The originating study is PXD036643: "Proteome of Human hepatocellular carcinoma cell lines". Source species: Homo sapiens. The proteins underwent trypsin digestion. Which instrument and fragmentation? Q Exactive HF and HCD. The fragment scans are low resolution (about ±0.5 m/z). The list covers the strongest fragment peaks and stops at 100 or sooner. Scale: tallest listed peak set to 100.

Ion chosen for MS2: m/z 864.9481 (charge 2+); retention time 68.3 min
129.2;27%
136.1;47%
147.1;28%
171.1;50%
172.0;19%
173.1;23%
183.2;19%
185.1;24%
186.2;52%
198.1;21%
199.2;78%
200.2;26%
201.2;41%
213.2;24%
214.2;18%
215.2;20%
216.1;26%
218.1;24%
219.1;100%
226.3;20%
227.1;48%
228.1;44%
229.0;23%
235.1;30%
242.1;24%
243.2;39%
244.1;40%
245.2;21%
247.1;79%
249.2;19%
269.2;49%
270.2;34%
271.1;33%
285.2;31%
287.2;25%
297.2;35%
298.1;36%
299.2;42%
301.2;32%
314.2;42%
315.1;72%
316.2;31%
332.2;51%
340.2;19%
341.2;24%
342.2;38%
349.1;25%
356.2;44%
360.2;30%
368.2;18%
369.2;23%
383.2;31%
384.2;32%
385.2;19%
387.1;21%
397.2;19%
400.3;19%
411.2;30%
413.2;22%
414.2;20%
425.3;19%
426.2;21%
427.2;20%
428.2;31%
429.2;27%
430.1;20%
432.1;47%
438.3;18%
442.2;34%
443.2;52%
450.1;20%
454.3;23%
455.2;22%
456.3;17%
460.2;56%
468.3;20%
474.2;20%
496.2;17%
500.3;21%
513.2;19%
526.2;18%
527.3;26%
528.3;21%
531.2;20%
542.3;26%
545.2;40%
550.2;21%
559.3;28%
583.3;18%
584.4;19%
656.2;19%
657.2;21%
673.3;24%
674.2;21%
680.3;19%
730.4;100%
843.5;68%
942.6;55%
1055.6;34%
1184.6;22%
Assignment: DMLNAEIVLGNVQNAK
Estimated probability: 0.99
Lower-ranked matches: nothing close
Calculated monoisotopic mass: 1727.8876 Da
Error: -3.5 ppm
Bond coverage: 13 of 15
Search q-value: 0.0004
Organism: Homo sapiens
Measured neutral mass: 1727.882 Da
Peptide ends: one end was not made by the enzyme
Order taken from the database: D1-M2, Q13-N14
Peak identities: 129.2 (y1-H2O); 147.1 (y1); 218.1 (y2); 219.1 (a2); 247.1 (b2); 314.2 (y3-H2O); 332.2 (y3 or a3); 342.2 (b3-H2O); 360.2 (b3); 460.2 (y4); 474.2 (b4); 527.3 (b5-H2O); 542.3 (y5-NH3); 545.2 (b5); 559.3 (y5); 656.2 (b6-H2O); 657.2 (b6-NH3); 673.3 (y6); 730.4 (y7); 843.5 (y8); 942.6 (y9); 1055.6 (y10); 1184.6 (y11)